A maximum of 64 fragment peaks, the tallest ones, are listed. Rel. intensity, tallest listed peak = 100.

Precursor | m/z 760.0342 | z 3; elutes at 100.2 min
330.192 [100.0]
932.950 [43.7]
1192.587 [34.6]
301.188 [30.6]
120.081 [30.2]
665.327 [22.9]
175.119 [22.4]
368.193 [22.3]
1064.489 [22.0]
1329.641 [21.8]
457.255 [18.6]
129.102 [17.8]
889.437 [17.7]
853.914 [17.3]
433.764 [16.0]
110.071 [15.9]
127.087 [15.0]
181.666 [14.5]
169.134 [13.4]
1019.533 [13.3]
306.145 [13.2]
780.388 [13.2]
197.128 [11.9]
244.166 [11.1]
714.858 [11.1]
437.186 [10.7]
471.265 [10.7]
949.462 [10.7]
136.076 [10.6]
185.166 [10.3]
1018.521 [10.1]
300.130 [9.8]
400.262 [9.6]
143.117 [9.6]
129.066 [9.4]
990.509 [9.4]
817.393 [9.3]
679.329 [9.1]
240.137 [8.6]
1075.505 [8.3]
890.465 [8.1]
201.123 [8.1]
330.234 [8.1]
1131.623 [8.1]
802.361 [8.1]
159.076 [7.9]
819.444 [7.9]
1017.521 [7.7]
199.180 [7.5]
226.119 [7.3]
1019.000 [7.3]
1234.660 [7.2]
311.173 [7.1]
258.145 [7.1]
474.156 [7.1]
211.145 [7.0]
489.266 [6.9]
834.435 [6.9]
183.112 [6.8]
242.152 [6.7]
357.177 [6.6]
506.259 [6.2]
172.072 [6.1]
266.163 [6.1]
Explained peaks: 110.07 (H immonium), 120.08 (F immonium), 129.07 (b2), 129.10 (y1-H2O), 240.14 (int. GIS-H2O), 242.15 (y5-H2O++), 244.17 (y2), 258.15 (int. GIS), 301.19 (y3), 306.15 (int. SAF), 357.18 (int. AN(deam)GI), 400.26 (y4), 437.19 (int. SAFM), 665.33 (b13++), 714.86 (y13++), 780.39 (y14++), 834.44 (y8), 853.91 (y15++), 889.44 (y16++), 932.95 (y17++), 949.46 (b10), 1064.49 (y10), 1075.51 (y20++), 1192.59 (y11), 1329.64 (b13)
Proposed sequence: GAN(deam)GISAFMVHKDDEGFTVGPK [75%]; GANGISAFMVHKDDEGFTVGPK via the M+1 peak [10%]
Protein match: Probable acyl-CoA dehydrogenase FadE25 (fadE25, P9WQG1)
Residues: 186-207

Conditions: Source species: Mycobacterium tuberculosis H37Rv. Proteins were subjected to digestion with trypsin. Acquired on Orbitrap Eclipse.